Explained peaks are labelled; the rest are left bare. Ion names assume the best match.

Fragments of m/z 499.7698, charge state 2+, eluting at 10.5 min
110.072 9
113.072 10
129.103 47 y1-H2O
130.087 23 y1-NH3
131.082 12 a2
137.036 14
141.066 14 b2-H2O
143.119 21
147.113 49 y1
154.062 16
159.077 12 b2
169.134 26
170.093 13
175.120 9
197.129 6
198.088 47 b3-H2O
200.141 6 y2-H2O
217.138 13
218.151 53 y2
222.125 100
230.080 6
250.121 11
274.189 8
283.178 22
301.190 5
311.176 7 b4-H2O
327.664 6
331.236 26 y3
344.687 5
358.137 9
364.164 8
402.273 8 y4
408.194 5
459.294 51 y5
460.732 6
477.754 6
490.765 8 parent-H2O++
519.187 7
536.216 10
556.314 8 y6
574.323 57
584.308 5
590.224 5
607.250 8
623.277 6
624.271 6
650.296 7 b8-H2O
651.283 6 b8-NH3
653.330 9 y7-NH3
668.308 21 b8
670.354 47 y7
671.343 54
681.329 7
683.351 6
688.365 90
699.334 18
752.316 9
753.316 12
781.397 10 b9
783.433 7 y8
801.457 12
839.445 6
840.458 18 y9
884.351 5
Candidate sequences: {"GTGIND[Dehydrated]GALAK": 0.50, "GT[Dehydrated]GINDGALAK": 0.05}
Same sequence; the site is what is uncertain.
Observed mass: 997.525 Da

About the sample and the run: The biological source of the sample is Acididesulfobacillus acetoxydans. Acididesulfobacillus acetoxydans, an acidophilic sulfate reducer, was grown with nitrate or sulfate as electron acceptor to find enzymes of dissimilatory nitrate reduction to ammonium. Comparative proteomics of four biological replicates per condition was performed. The digesting enzyme was trypsin. The peptide ions were fragmented by HCD; the mass spectrometer was Orbitrap Exploris 480.